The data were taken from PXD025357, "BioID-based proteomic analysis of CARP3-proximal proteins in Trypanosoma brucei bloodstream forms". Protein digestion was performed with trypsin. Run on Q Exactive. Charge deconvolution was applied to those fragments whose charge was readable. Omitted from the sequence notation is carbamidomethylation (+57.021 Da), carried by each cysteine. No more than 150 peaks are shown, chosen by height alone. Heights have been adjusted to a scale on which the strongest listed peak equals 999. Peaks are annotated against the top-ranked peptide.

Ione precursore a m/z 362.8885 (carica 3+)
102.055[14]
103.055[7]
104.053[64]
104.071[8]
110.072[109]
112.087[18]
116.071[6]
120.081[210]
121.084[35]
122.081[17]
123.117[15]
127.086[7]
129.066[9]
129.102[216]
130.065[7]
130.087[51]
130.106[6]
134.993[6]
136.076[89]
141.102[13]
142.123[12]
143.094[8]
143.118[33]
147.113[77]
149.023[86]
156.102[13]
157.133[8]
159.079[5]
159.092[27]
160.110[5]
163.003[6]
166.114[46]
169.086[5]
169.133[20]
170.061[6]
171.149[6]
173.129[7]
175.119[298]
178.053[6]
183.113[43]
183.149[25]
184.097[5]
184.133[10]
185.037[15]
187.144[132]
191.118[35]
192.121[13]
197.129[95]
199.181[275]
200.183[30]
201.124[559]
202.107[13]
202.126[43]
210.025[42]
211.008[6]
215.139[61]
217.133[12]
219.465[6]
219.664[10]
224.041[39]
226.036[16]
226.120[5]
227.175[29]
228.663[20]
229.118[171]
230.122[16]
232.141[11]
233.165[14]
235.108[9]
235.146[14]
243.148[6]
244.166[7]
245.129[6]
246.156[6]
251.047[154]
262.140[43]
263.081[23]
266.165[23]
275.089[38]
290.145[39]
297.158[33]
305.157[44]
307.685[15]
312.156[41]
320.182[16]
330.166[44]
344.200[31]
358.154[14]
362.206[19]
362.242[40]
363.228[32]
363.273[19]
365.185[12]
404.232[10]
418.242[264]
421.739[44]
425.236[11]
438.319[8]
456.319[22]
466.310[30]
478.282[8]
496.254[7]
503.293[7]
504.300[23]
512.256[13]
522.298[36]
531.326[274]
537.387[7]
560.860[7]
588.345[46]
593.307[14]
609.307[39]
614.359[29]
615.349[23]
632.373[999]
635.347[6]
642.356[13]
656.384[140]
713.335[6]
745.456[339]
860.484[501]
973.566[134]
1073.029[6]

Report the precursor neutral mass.
Multiplying (m/z − 1.00728) by 3 gives a neutral mass of 1085.644 Da.

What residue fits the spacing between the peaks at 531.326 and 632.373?
The distance between the peaks is 101.047, which fits the residue mass of threonine (T), 101.048.

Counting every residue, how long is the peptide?
Residue count: 9.

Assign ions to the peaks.
y1 at 175.12, y2 at 290.15, y3 at 418.24, y4 at 531.33, y4++ at 266.17, y5 at 632.37, y6 at 745.46, y7 at 860.48, y8 at 973.57, b2 at 227.18, y5-H2O at 614.36, y5-NH3 at 615.35, y5-H2O++ at 307.69, y7-H2O++ at 421.74, y8-H2O++ at 478.28, a2 at 199.18, internal-IT-CO at 187.14, internal-IT-H2O at 197.13, internal-ID-CO at 201.12, internal-IT at 215.14, internal-ID at 229.12, internal-DIT-H2O at 312.16, internal-DIT at 330.17, internal-ITLK at 456.32, imm(R-NH3) at 112.09, a2 isotope at 200.18, internal-ID-CO isotope at 202.13, internal-ID isotope at 230.12

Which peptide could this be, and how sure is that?
LIDITLKDR - very strong, 99%

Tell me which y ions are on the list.
y1, y2, y3, y4, y5, y6, y7 and y8.

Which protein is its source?
Dynein intermediate chain, putative (Tb11.02.2640, Q385R8), residues 641 to 649.